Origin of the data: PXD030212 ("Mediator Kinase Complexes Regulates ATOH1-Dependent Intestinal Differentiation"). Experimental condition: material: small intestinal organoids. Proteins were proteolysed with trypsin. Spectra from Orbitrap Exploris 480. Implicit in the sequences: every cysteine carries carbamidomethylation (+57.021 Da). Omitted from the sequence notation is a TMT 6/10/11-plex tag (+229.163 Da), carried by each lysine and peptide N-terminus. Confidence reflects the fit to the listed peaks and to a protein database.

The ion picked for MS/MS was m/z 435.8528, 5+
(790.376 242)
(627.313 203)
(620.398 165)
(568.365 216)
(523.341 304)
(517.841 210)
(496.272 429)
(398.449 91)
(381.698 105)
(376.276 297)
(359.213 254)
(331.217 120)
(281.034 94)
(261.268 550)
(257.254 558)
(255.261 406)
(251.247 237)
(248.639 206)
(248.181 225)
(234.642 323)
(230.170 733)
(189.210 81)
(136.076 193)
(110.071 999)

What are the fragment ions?
376.276: y1
523.341: y2
620.398: y3
517.841: y5^2+
568.365: y6^2+
359.213: b1
496.272: b2
248.639: b2^2+
627.313: b3
790.376: b4
331.217: a1
110.071: imm. H
136.076: imm. Y
230.170: whole tag

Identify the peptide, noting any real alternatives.
EHMYIHTGKPFK (near certain)

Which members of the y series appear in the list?
y1, y2, y3, y5 and y6.